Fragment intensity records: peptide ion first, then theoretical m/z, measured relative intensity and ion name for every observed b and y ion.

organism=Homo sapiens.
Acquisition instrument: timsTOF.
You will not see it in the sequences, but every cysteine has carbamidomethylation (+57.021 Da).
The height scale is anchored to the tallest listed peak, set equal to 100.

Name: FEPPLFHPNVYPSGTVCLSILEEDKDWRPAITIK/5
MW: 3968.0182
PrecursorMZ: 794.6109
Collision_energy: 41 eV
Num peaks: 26
277.118 64 b2
361.245 46 y3
474.329 24 y4
492.803 14 y8(2+)
614.364 52 y10(2+)
642.419 38 y6
671.335 83 b11(2+)
731.376 85 b6
736.399 43 y12(2+)
763.377 48 b13(2+)
798.520 72 y7
800.920 40 y13(2+)
842.412 42 b15(2+)
857.462 95 y14(2+)
868.435 15 b7
914.004 45 y15(2+)
957.520 58 y16(2+)
984.599 16 y8
1014.062 58 y17(2+)
1094.078 70 y18(2+)
1099.626 54 y9
1178.599 28 b10
1185.104 33 b21(2+)
1222.646 45 y21(2+)
1266.162 100 y22(2+)
1314.689 33 y23(2+)

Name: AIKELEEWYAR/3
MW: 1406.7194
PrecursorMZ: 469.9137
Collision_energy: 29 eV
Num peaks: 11
246.156 96 y2
409.219 100 y3
442.266 74 b4
500.261 23 b8(2+)
555.350 51 b5
595.299 65 y4
612.306 63 y9(2+)
684.393 47 b6
724.341 94 y5
853.384 10 y6
1095.510 42 y8

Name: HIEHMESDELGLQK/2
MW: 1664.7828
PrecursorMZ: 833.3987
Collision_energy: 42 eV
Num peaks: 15
275.171 16 y2
380.193 83 b3
388.255 52 y3
445.277 21 y4
517.252 63 b4
648.292 69 b5
687.404 64 y6
802.430 42 y7
864.367 40 b7
1018.505 100 y9
1149.546 44 y10
1221.521 63 b10
1278.542 10 b11
1286.604 38 y11
1391.626 57 b12

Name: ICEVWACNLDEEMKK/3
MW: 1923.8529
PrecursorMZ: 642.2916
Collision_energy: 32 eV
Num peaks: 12
403.165 69 b3
502.233 83 b4
583.763 100 y9(2+)
664.333 41 y5
712.321 75 y11(2+)
759.349 26 b6
779.360 44 y6
826.376 66 y13(2+)
892.444 38 y7
906.392 48 y14(2+)
1033.423 17 b8
1166.518 65 y9

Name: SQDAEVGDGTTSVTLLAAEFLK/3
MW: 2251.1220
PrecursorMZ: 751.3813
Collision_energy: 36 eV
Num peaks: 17
402.162 41 b4
407.265 71 y3
503.303 31 y9(2+)
531.205 47 b5
536.308 30 y4
607.345 54 y5
630.273 47 b6
678.382 75 y6
687.294 46 b7
791.466 79 y7
811.935 44 y16(2+)
859.343 29 b9
904.550 33 y8
960.391 26 b10
1005.598 100 y9
1061.438 6 b11
1104.666 30 y10